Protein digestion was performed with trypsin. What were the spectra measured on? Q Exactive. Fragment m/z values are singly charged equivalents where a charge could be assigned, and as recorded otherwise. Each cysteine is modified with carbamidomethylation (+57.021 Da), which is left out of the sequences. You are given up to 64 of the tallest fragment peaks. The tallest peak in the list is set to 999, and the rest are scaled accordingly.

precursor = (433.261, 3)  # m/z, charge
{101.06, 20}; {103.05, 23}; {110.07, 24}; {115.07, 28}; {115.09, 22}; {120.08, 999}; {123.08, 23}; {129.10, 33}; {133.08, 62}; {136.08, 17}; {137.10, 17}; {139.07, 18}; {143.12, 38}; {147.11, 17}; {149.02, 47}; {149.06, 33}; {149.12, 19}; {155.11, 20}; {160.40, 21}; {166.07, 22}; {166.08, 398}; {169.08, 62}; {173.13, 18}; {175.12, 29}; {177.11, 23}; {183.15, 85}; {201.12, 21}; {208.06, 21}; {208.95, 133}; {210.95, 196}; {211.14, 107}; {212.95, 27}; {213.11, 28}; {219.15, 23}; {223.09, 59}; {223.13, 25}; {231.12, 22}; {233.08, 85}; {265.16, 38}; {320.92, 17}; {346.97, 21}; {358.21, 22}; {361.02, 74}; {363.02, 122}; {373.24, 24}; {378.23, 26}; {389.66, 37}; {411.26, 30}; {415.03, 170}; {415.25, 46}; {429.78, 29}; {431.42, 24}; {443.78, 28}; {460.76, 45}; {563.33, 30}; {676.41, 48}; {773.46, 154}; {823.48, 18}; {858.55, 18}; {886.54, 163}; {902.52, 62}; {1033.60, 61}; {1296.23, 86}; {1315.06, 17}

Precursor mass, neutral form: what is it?
1296.761 Da, i.e. (m/z − 1.00728) × 3.

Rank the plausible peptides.
KHPSLIPLFVF
Conf.: 0.99

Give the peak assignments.
166.08 (y1); 265.16 (y2); 563.33 (b5); 676.41 (b6); 773.46 (b7); 886.54 (b8); 443.78 (b8²⁺); 378.23 (b7-H2O²⁺); 858.55 (a8); 173.13 (int SL-CO); 183.15 (int IP-CO); 201.12 (int SL); 211.14 (int IP); 358.21 (int PLF); 411.26 (int PSLI); 110.07 (immonium H); 120.08 (immonium F)

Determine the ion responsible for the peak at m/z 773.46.
Peak at m/z 773.46, assigned b7: the first 7 residues (KHPSLIP), charge 1+.